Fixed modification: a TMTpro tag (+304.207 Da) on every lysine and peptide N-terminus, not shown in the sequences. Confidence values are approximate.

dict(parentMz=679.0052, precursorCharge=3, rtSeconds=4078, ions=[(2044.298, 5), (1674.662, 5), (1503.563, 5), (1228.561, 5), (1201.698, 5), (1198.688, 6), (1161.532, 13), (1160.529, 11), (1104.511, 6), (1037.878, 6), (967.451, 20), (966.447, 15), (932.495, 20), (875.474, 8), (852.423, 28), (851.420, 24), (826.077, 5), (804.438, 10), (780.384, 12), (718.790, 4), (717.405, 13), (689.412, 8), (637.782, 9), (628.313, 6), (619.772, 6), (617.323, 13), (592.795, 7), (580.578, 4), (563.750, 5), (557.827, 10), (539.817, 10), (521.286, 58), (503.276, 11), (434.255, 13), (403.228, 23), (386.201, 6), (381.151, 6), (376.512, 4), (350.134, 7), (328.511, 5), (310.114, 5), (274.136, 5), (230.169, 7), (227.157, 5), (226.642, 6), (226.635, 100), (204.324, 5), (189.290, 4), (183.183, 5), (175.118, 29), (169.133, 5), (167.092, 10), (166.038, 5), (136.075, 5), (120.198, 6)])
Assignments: y1 at 175.118, y3 at 403.228, y5 at 617.323, y6 at 780.384, y7 at 851.420, y8 at 966.447, y10 at 1160.529, b1 at 434.255, b2 at 521.286, b4 at 717.405, b5 at 804.438, b6 at 875.474, b7 at 932.495, b9++ at 592.795, b10++ at 628.313, y3-NH3 at 386.201, b2-H2O at 503.276, a4 at 689.412, internal GHD at 310.114, internal DAY at 350.134, internal AGHD at 381.151, Y immonium at 136.075, y10 iso1 at 1161.532
Candidate sequences:
1. ESPVSAGHDAYVDLDR	99%
Modified residues: only the fixed ones | Mass error: -2.0 ppm | Share of listed intensity explained: 51% | Bonds covered: 12 of 15 | Organism: Mus musculus | Neutral mass: 2033.994 Da

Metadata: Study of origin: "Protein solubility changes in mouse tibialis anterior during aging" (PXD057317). Species of origin: Mus musculus. Tissue fractions run on short SDS gels, in-gel trypsin digestion, 18-plex TMT labelling, pooled, basic pH reverse-phase HPLC fractionation, nano C18 LC-MS/MS (90 min) on Orbitrap Exploris 480, data-dependent HCD. Sample details: material: tibialis anterior muscle; fraction: 30. The peptides come from proteins digested with trypsin. Precursors were fragmented using HCD; instrument: Orbitrap Exploris 480.